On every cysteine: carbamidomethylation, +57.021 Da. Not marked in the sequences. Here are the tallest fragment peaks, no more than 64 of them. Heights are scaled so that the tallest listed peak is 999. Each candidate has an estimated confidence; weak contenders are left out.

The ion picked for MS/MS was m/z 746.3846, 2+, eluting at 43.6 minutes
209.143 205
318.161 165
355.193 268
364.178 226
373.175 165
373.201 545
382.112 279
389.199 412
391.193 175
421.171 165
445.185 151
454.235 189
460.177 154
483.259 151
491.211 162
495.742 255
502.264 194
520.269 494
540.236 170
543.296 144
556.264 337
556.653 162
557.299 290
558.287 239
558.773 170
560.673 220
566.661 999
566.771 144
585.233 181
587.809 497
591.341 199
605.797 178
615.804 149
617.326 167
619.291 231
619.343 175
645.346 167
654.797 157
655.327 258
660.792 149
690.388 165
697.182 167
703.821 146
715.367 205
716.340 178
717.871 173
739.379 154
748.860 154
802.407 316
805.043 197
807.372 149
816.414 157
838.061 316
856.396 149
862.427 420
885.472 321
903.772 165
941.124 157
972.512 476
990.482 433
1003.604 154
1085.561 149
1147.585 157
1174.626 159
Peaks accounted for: 318.16 y(3), 389.20 y(4), 972.51 y(9), 373.20 b(4), 520.27 b(5), 619.34 b(6), 862.43 b(8), 990.48 b(9), 1174.63 b(11), 856.40 y(8)-NH3, 355.19 b(4)-H2O, 502.26 b(5)-H2O, 1085.56 b(10)-H2O
Shortlist:
* TTAVFVQDQIAIGE (85%)
Modifications: none
Error: -4.7 ppm
Explained intensity: 27%
Bonds covered: 7 of 13
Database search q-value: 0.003
Protein match: Ferrichrome-iron receptor (CCNA_01856, A0A0H3C999)
Residues: 453-466
Specificity: one end was not made by the enzyme
Order not shown by the fragments: T1-V4, Q7-D8, I12-E14

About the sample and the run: This one is from Caulobacter vibrioides NA1000. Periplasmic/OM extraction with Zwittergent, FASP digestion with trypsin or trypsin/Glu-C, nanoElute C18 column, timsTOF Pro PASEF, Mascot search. Sample conditions: strain: NA1000; medium: PYE. Cleaved with trypsin. Acquisition instrument: timsTOF Pro.